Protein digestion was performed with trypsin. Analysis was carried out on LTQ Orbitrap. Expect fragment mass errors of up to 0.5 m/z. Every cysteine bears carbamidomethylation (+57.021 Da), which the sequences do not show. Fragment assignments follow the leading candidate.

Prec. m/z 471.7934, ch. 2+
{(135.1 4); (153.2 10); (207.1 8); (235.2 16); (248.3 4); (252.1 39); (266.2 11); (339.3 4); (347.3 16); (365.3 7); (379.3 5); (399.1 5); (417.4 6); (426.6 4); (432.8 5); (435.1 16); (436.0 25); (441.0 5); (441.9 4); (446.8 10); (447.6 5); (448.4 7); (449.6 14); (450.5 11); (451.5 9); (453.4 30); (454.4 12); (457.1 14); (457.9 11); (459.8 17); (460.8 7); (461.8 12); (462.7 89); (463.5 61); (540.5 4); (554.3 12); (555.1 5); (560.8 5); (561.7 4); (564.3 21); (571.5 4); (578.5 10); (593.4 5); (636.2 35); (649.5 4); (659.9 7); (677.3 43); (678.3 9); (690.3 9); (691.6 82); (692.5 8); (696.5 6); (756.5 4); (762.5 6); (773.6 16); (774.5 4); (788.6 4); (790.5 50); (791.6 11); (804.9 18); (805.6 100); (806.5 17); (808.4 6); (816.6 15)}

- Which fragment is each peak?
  {"153.2": "y1 +K[+6.0201]", "266.2": "y2 +L", "379.3": "y3 +L", "578.5": "y5 +QA", "691.6": "y6 +I", "805.6": "y7 +N", "252.1": "b2 +HN", "365.3": "b3 +I", "564.3": "b5 +QA", "677.3": "b6 +L", "790.5": "b7 +L", "135.1": "y1-H2O", "248.3": "y2-H2O", "235.2": "b2-NH3", "347.3": "b3-H2O", "649.5": "a6", "762.5": "a7", "462.7": "prec-H2O²⁺", "678.3": "b6+i", "692.5": "y6+i", "791.6": "b7+i", "806.5": "y7+i"}

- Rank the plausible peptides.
  HNIQALLK[+6.0201]
Match probability: 99%